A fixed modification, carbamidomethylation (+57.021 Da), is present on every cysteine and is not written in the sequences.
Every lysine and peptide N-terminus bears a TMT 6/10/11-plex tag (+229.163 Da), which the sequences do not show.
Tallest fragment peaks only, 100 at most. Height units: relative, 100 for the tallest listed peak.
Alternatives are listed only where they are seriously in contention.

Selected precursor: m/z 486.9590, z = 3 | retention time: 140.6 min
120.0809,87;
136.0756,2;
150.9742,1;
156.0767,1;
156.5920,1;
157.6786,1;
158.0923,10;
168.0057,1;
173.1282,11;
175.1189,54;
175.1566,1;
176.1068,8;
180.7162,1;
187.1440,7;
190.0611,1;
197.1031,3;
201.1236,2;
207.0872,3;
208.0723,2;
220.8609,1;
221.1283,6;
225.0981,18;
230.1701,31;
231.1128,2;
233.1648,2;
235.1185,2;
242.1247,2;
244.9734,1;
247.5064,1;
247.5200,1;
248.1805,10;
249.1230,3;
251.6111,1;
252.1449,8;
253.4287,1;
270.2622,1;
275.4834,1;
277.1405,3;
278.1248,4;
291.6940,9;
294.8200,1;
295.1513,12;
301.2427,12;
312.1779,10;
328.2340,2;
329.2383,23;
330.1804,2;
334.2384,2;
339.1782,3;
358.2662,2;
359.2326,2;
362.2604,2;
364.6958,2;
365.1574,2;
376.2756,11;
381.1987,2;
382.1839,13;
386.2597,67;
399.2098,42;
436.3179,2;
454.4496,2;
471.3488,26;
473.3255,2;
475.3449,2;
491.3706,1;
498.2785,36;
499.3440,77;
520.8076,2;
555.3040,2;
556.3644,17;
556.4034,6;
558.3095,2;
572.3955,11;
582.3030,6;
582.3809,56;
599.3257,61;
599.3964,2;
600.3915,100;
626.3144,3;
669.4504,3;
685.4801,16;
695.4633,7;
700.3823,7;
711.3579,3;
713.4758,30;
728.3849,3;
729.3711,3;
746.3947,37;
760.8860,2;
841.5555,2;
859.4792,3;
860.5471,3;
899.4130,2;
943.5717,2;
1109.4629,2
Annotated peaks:
175.1189 → y1
312.1779 → y2
156.5920 → y2²⁺
399.2098 → y3
498.2785 → y4
599.3257 → y5
746.3947 → y6
859.4792 → y7
329.2383 → b1
386.2597 → b2
499.3440 → b3
600.3915 → b4
713.4758 → b5
860.5471 → b6
158.0923 → y1-NH3
295.1513 → y2-NH3
381.1987 → y3-H2O
382.1839 → y3-NH3
582.3030 → y5-NH3
728.3849 → y6-H2O
729.3711 → y6-NH3
364.6958 → y6-H2O²⁺
582.3809 → b4-H2O
695.4633 → b5-H2O
301.2427 → a1
358.2662 → a2
471.3488 → a3
572.3955 → a4
685.4801 → a5
173.1282 → internal-TV-CO
197.1031 → internal-SH-CO
201.1236 → internal-TV
207.0872 → internal-SH-H2O
221.1283 → internal-FT-CO
225.0981 → internal-SH
231.1128 → internal-FT-H2O
249.1230 → internal-FT
120.0809 → imm F
230.1701 → tag ion
Proposed sequence: VGITLFTVSHR [very strong, 99%]
Modified residues: only the fixed ones | Chemical formula: C64[13C]4H112N17[15N]O17 | Calculated mass: 1457.8557 Da | Precursor error: -0.4 ppm | Cleavages seen: 10 of 10 | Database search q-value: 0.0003 | Species: Homo sapiens | Neutral mass: 1457.855 Da | Order not fixed by the main ion series: none

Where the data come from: Sample: Homo sapiens. Conditions of this sample: material: lung tissue; clinical group: never-smoker lung adenocarcinoma without EGFR or ALK alteration; extract: tryptic peptides, high-pH reversed-phase fraction, global proteome; fraction: 5. The digest was prepared with trypsin. Instrument: Q Exactive (fragmentation by HCD).